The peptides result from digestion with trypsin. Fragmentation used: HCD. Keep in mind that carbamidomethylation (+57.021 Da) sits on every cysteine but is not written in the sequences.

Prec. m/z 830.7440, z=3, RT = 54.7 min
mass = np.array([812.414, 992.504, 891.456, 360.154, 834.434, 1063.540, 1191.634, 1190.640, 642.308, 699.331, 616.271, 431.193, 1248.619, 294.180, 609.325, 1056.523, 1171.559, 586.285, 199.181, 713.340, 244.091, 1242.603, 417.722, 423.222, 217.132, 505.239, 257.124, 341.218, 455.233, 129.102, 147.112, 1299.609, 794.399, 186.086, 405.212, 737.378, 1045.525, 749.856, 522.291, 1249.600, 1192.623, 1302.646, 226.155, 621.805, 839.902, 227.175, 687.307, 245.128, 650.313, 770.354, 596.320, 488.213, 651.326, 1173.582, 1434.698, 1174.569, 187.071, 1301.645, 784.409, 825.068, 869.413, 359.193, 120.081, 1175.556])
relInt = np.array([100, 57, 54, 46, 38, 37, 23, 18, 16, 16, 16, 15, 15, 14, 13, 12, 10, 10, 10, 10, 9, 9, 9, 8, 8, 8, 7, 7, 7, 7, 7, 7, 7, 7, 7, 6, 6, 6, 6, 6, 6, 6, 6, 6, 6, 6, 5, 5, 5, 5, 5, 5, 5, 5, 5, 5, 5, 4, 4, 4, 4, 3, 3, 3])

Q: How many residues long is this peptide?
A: Length: 25 residues.

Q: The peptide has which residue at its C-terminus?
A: K = lysine.

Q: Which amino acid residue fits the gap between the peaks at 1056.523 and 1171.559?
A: The observed gap, 115.036, agrees with the residue mass of aspartate (D), 115.027.

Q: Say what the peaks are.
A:
m/z 147.112: y(1) +K
m/z 294.180: y(2) +F
m/z 423.222: y(3) +E
m/z 522.291: y(4) +V
m/z 609.325: y(5) +S
m/z 737.378: y(7) +GA
m/z 834.434: y(8) +P
m/z 417.722: y(8) 2+
m/z 891.456: y(9) +G
m/z 992.504: y(10) +T
m/z 1063.540: y(11) +A
m/z 1248.619: y(13) +GQ
m/z 1434.698: y(15) +DA
m/z 839.902: y(17) 2+ +PF
m/z 713.340: b(7)
m/z 812.414: b(8) +V
m/z 455.233: b(9) 2+ +P
m/z 1056.523: b(10) +F
m/z 1171.559: b(11) +D
m/z 586.285: b(11) 2+
m/z 1242.603: b(12) +A
m/z 621.805: b(12) 2+
m/z 1299.609: b(13) +G
m/z 650.313: b(13) 2+
m/z 749.856: b(15) 2+ +QA
m/z 129.102: y(1)-H2O
m/z 405.212: y(3)-H2O
m/z 1045.525: y(11)-H2O
m/z 1173.582: y(12)-H2O
m/z 1174.569: y(12)-NH3
m/z 1301.645: y(14)-H2O
m/z 1302.646: y(14)-NH3
m/z 651.326: y(14)-H2O 2+
m/z 794.399: b(8)-H2O
m/z 825.068: prec-NH3 3+
m/z 186.086: internal GQ
m/z 187.071: internal DA
m/z 217.132: internal PF-CO
m/z 226.155: internal PK
m/z 244.091: internal DAG
m/z 245.128: internal PF
m/z 257.124: internal AGQ
m/z 360.154: internal PFD
m/z 431.193: internal PFDA
m/z 488.213: internal PFDAG
m/z 616.271: internal PFDAGQ
m/z 642.308: internal PKDSDV
m/z 120.081: imm. F

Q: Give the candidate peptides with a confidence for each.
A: LGPKDSDVPFDAGQATGPGASVEFK
Confidence: 99%

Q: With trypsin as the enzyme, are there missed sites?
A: Yes: after K4 (1 in all).

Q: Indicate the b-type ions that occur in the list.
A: b7, b8, b9, b10, b11, b12, b13 and b15.